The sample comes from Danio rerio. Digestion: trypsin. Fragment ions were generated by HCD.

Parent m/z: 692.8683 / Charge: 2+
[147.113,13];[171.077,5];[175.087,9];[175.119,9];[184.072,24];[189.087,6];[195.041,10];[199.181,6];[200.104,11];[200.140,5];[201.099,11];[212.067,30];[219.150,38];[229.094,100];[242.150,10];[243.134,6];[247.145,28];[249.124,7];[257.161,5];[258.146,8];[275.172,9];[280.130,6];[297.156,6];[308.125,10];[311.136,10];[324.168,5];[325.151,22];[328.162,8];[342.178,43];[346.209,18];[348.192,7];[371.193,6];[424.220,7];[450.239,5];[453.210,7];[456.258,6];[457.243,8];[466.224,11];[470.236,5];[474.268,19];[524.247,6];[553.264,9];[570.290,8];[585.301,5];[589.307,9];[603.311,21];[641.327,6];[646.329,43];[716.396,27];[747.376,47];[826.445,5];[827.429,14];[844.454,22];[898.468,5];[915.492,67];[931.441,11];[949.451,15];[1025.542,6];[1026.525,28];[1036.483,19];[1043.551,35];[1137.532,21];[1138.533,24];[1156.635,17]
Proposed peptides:
1. NNLQAQLEQAQK - probable, 90%
Mass error: +8.2 ppm; Explained intensity: 59%; Bond coverage: 10 of 11; Observed mass: 1383.722 Da; Residues the ladder does not order: none
Marked peaks: y1 at 147.11, y2 at 275.17, y3 at 346.21, y4 at 474.27, y5 at 603.31, y6 at 716.40, y7 at 844.45, y8 at 915.49, y9 at 1043.55, y10 at 1156.64, b2 at 229.09, b3 at 342.18, b4 at 470.24, y2-H2O at 257.16, y2-NH3 at 258.15, y4-H2O at 456.26, y4-NH3 at 457.24, y5-H2O at 585.30, y7-H2O at 826.45, y7-NH3 at 827.43, y8-NH3 at 898.47, y9-H2O at 1025.54, y9-NH3 at 1026.53, b2-NH3 at 212.07, b3-H2O at 324.17, b3-NH3 at 325.15, b4-NH3 at 453.21, b5-NH3 at 524.25, a2 at 201.10, int QA at 200.10, int LQ at 242.15, int LE at 243.13, int QAQ at 328.16, int QLE at 371.19